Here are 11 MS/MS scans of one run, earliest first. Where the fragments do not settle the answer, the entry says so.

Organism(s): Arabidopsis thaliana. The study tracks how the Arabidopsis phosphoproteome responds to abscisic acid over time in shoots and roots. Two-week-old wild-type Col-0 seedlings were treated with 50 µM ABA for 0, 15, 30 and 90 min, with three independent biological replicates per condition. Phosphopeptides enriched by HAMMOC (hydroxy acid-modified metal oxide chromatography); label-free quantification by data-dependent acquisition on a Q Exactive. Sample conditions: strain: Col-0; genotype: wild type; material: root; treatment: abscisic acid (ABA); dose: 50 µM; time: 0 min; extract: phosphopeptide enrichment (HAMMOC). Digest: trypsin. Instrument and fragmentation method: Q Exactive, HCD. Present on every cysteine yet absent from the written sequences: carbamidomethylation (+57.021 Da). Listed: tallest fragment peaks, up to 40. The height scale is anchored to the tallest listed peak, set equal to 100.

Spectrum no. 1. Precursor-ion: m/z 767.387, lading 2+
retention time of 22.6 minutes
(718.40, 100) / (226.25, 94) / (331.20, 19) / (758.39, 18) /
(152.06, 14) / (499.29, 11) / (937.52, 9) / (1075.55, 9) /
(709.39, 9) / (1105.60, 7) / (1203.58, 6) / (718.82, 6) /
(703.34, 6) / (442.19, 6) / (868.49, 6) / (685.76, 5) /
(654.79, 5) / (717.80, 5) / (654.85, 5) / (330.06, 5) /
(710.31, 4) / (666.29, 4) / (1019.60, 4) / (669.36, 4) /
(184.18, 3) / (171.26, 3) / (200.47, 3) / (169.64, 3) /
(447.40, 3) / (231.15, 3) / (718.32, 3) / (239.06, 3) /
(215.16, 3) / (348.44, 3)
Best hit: KSENPIKAS(+79.97)PAPSK
Reliability: 90%
Next best: none
Cleavages seen: 6 of 13
Labelled peaks:
- y3, 331.20
- b4-17, 442.19
- y5, 499.29
- y6, 666.29
- b6, 669.36
- y13^2, 703.34
- prec-98^2, 718.40
- prec-18^2, 758.39
- b8, 868.49
- b9-98, 937.52
- y10, 1075.55
- b11-98, 1105.60
- b11, 1203.58

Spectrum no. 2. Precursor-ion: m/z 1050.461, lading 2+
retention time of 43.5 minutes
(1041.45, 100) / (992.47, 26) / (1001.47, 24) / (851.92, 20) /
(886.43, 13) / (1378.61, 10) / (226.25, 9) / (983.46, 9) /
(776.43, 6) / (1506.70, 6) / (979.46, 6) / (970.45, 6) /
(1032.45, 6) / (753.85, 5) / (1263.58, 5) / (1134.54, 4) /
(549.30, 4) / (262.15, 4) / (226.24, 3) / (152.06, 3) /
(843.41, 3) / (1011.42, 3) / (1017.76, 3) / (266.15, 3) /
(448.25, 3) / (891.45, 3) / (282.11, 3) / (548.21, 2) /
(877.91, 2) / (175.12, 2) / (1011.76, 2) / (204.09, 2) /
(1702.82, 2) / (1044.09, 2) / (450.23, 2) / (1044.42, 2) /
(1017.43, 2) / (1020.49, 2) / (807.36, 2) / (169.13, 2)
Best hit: ETS(+79.97)PVKDENEDNLTSVSR
Reliability: 98%
Next best: none
Cleavages seen: 12 of 17
Labelled peaks:
- y1, 175.12
- y2, 262.15
- y4, 448.25
- y5, 549.30
- y13^2, 753.85
- y7, 776.43
- y15^2, 851.92
- y16-98^2, 886.43
- y8, 891.45
- prec-98^2, 1001.47
- y9, 1020.49
- prec-18^2, 1041.45
- y10, 1134.54
- y11, 1263.58
- y12, 1378.61
- y13, 1506.70
- y15, 1702.82

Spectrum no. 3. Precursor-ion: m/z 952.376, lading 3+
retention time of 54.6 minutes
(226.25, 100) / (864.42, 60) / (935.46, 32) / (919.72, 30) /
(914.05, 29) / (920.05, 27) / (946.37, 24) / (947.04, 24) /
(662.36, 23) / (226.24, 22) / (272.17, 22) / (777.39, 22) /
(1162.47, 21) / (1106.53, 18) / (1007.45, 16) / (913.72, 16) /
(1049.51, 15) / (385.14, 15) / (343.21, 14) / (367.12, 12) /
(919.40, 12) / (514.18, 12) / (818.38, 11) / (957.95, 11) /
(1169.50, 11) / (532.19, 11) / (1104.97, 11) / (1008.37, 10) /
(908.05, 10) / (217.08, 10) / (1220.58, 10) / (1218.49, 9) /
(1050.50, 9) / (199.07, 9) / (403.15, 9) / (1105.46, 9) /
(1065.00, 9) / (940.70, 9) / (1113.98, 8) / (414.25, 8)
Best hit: EGSEEGSS(+79.97)PRAS(+79.97)VSDNGNASDFTAAPR
Reliability: 45%
Next best: EGSEEGSS(+79.97)PRASVS(+79.97)DNGNASDFTAAPR - 40%
Labelled peaks (top candidate):
- int(SE-18), 199.07
- int(SE), 217.08
- y2, 272.17
- y3, 343.21
- b4-18, 385.14
- b4, 403.15
- y4, 414.25
- b5-18, 514.18
- b5, 532.19
- y6, 662.36
- y7, 777.39
- y8, 864.42
- prec-98^3, 919.72
- y9, 935.46
- prec-18^3, 946.37
- y19-98^2, 957.95
- y10, 1049.51
- y11, 1106.53
- y22^2, 1162.47
- y23-17^2, 1218.49
- y12, 1220.58

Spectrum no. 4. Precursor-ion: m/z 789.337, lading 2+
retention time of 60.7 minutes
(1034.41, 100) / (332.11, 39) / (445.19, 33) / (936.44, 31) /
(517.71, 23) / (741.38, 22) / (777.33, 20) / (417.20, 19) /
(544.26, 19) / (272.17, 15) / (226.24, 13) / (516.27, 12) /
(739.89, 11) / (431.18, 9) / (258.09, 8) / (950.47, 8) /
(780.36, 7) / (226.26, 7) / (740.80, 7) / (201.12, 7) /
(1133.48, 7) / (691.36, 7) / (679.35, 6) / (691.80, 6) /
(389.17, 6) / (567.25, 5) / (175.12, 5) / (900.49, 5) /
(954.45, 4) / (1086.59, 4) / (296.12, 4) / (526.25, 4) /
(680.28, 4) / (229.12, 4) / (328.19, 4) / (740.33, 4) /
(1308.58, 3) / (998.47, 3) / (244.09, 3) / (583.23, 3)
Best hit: TDDIVPCPPGSS(+79.97)PR
Reliability: 90%
Next best: TDDIVPCPPGS(+79.97)SPR - 10%
Cleavages seen: 8 of 13
Labelled peaks (top candidate):
- y1, 175.12
- int(DI-28), 201.12
- int(DI), 229.12
- int(PC), 258.09
- y2, 272.17
- int(DIV), 328.19
- b3, 332.11
- y7^2, 389.17
- a4, 417.20
- b4, 445.19
- a5, 516.27
- y9^2, 517.71
- b5-18, 526.25
- b5, 544.26
- y10^2, 567.25
- y5, 583.23
- y7-98, 679.35
- y6, 680.28
- y7, 777.33
- y9-98, 936.44
- y9, 1034.41
- y10, 1133.48

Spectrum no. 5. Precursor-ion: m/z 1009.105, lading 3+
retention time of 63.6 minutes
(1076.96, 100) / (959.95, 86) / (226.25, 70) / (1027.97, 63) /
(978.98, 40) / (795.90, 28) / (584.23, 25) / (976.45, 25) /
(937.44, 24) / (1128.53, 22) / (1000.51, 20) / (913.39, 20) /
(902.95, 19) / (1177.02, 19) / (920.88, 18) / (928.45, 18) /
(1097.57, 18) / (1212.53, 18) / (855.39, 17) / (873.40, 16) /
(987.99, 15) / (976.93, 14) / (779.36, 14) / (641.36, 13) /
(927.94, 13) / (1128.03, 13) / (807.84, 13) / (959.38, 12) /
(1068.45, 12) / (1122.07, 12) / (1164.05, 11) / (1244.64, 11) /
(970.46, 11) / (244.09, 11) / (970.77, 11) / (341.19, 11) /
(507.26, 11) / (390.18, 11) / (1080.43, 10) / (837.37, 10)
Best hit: EASANEASLPQSPEPVSAS(+79.97)EANPS(+79.97)PSRR
Reliability: 35%
Next best: EASANEASLPQSPEPVS(+79.97)ASEANPS(+79.97)PSRR - 35%; EASANEASLPQSPEPVSAS(+79.97)EANPSPS(+79.97)RR - 10%; EASANEASLPQSPEPVS(+79.97)ASEANPSPS(+79.97)RR - 10%
Labelled peaks (top candidate):
- int(NE), 244.09
- y6-98^2, 341.19
- y6^2, 390.18
- b6-18, 584.23
- y6, 779.36
- y14^2, 807.84
- b9-18, 855.39
- b9, 873.40
- y16^2, 920.88
- b10, 970.46
- prec-98^3, 976.45
- y19-98^2, 1027.97
- y19-17^2, 1068.45
- y19^2, 1076.96
- y21-98^2, 1128.03
- y21-98^2+i, 1128.53
- y21^2, 1177.02
- y22^2, 1212.53

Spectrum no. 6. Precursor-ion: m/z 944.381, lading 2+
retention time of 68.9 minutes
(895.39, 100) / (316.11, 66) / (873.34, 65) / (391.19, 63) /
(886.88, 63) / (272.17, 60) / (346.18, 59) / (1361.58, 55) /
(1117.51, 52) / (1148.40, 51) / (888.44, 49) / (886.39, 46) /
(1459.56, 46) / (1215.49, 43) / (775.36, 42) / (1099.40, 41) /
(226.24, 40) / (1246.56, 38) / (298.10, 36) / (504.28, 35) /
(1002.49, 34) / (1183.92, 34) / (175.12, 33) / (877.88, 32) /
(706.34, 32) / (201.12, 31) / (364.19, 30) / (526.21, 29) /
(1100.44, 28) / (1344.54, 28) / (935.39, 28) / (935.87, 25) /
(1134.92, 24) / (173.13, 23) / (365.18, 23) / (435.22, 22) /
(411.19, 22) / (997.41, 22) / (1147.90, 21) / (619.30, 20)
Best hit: EGELDEDNLS(+79.97)SDLSER
Reliability: 85%
Next best: EGELDEDNLSS(+79.97)DLSER - 10%
Cleavages seen: 10 of 15
Labelled peaks (top candidate):
- int(LS-28), 173.13
- y1, 175.12
- int(LS), 201.12
- b3-18, 298.10
- b3, 316.11
- y3, 391.19
- b4-18, 411.19
- y4, 504.28
- b5-18, 526.21
- y5, 619.30
- y6, 706.34
- y7-98, 775.36
- y7, 873.34
- y8-98, 888.44
- prec-98^2, 895.39
- prec-17^2, 935.87
- b9-18, 997.41
- y9-98, 1002.49
- y10-98, 1117.51
- y10, 1215.49
- y11-98, 1246.56
- y11, 1344.54
- y12-98, 1361.58
- y12, 1459.56

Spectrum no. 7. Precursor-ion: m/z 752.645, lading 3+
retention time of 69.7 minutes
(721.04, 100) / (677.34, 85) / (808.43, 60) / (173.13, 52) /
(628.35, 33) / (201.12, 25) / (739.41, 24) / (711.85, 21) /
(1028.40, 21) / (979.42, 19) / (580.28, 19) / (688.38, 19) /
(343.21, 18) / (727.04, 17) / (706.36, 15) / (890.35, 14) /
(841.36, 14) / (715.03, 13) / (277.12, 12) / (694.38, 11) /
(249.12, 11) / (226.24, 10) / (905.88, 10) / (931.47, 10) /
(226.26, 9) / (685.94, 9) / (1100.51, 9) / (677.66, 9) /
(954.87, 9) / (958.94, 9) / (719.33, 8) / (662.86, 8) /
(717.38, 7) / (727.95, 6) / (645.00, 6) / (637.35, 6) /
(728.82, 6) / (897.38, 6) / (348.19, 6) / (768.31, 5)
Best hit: SLFEDESASSTTSHQGS(+79.97)FMK
Reliability: 25%
Next best: SLFEDESASSTTS(+79.97)HQGSFMK - 10%; SLFEDESASS(+79.97)TTSHQGSFMK - 5%; SLFEDESAS(+79.97)STTSHQGSFMK - 5%
Labelled peaks (top candidate):
- a2, 173.13
- b2, 201.12
- b3, 348.19
- y18^3, 685.94
- y14-98^2, 719.33
- y14^2, 768.31
- y16-98^2, 841.36
- y16^2, 890.35
- y17-98^2, 905.88
- y17^2, 954.87
- y18-98^2, 979.42
- y18^2, 1028.40

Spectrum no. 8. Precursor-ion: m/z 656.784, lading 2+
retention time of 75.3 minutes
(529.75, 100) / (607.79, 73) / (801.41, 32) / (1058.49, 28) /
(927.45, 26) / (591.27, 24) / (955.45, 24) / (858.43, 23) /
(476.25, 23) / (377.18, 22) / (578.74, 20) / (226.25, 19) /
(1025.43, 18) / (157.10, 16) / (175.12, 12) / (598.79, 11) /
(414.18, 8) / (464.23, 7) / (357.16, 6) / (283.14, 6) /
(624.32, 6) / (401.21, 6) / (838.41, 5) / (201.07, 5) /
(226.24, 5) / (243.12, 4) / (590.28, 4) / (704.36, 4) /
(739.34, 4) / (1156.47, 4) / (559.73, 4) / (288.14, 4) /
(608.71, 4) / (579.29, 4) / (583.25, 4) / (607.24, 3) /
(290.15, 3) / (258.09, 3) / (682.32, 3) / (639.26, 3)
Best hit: GVMS(+79.97)GPLDVSDR
Reliability: 99%
Next best: none
Cleavages seen: 10 of 11
Labelled peaks:
- b2, 157.10
- y1, 175.12
- b3, 288.14
- y2, 290.15
- b4-98, 357.16
- y3, 377.18
- y7^2, 401.21
- b5-98, 414.18
- y9-98^2, 464.23
- y4, 476.25
- y10-98^2, 529.75
- y10^2, 578.74
- y11-98^2, 579.29
- y5, 591.27
- prec-98^2, 607.79
- b7-98, 624.32
- y6, 704.36
- b8-98, 739.34
- y7, 801.41
- b9-98, 838.41
- y8, 858.43
- y9-98, 927.45
- y9, 1025.43
- y10-98, 1058.49
- y10, 1156.47

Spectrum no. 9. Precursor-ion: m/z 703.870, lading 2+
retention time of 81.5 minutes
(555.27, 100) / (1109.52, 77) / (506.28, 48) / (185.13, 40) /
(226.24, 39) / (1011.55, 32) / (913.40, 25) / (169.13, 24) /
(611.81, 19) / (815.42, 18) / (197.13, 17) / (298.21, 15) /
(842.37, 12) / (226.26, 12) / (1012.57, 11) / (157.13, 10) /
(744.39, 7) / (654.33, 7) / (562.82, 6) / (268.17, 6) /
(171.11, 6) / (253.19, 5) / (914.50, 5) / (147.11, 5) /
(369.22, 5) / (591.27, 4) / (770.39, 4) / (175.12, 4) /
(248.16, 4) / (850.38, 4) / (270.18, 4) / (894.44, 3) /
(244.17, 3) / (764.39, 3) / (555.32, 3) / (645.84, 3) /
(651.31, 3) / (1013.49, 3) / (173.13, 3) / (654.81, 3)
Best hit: LAIPVAGEQS(+79.97)ITK
Reliability: 90%
Next best: LAIPVAGEQSIT(+79.97)K - 5%
Cleavages seen: 6 of 12
Labelled peaks (top candidate):
- y1, 147.11
- a2, 157.13
- int(PV-28), 169.13
- int(VA), 171.11
- b2, 185.13
- int(PV), 197.13
- y2, 248.16
- int(PVA), 268.17
- b3, 298.21
- y10-98^2, 506.28
- y10^2, 555.27
- y11-98^2, 562.82
- y11^2, 611.81
- y7-98, 744.39
- y8-98, 815.42
- y7, 842.37
- y8, 913.40
- y9-98, 914.50
- y10-98, 1011.55
- y10, 1109.52

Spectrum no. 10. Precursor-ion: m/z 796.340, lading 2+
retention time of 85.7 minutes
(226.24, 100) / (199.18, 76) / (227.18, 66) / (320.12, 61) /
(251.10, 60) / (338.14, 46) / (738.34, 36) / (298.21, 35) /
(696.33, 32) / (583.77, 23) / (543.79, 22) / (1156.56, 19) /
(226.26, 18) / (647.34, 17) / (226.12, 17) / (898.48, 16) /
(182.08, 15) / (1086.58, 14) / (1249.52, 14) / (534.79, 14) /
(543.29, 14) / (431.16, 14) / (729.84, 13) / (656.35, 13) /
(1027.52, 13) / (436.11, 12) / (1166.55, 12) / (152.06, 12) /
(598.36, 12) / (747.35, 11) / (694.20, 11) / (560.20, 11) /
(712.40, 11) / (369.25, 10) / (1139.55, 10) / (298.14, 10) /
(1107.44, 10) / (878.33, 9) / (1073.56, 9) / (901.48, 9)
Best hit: ILAATQNWEESS(+79.97)Y
Reliability: 95%
Next best: ILAATQNWEES(+79.97)SY - 5%
Cleavages seen: 9 of 12
Labelled peaks (top candidate):
- y1, 182.08
- a2, 199.18
- b2, 227.18
- y2-98, 251.10
- b3, 298.21
- y3-98, 338.14
- b4, 369.25
- y3, 436.11
- b6, 598.36
- y5, 694.20
- b7, 712.40
- prec-98^2, 747.35
- b8, 898.48
- b9, 1027.52
- b10, 1156.56

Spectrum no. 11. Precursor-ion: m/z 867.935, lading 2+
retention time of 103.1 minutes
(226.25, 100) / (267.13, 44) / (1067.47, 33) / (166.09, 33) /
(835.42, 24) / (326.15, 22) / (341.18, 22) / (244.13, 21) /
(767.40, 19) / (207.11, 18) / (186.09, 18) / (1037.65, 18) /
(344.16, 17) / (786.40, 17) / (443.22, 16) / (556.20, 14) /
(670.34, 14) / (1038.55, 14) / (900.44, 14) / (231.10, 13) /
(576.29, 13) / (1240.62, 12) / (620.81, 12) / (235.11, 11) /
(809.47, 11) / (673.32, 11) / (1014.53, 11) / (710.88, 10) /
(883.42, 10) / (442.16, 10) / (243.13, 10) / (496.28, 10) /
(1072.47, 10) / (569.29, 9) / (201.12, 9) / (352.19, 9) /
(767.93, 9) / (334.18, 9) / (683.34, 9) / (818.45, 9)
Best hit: NASAVTELNPTAAVETF
Reliability: 99%
Next best: none
Cleavages seen: 9 of 16
Labelled peaks:
- y1, 166.09
- b2, 186.09
- int(TAA), 244.13
- y2, 267.13
- b4-18, 326.15
- int(PTAA), 341.18
- b4, 344.16
- b5, 443.22
- int(PTAAVE), 569.29
- b7, 673.32
- b8, 786.40
- y8, 835.42
- b9-17, 883.42
- b9, 900.44
- b13, 1240.62